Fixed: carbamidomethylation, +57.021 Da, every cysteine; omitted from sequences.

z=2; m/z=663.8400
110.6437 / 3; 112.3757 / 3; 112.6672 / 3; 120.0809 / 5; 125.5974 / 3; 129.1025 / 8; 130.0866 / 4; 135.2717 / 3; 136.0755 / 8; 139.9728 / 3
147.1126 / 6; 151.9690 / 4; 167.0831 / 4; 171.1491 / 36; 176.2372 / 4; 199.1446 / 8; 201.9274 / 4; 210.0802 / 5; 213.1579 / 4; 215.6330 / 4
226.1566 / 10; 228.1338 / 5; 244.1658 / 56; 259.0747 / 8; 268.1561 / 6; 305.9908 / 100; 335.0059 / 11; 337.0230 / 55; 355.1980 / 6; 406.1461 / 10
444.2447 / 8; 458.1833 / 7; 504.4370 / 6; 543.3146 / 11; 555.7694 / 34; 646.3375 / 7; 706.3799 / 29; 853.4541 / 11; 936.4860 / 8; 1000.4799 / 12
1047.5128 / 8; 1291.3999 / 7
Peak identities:
mz,ion
147.1126,y(1)
244.1658,y(2)
444.2447,y(4)
543.3146,y(5)
706.3799,y(6)
853.4541,y(7)
1000.4799,y(8)
199.1446,b(2)
129.1025,y(1)-H2O
130.0866,y(1)-NH3
226.1566,y(2)-H2O
355.1980,y(3)-H2O
936.4860,y(8)-CH4SO
555.7694,y(9)-H2O 2+
171.1491,a(2)
228.1338,internal-VQ
120.0809,Imm-F
136.0755,Imm-Y
Top candidate: VVQM[Oxidation]FYVAEPK (0.99)
Explained intensity: 50% | From protein: BLOC-2 complex member HPS3 (HPS3, Q969F9) | Protein positions: 630-640 | Protein's organism: Homo sapiens | Neutral mass: 1325.665 Da | Residues whose order the peaks leave open: A8-E9

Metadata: Taxonomy: Homo sapiens. The peptides come from proteins digested with trypsin. Precursor fragmentation: HCD.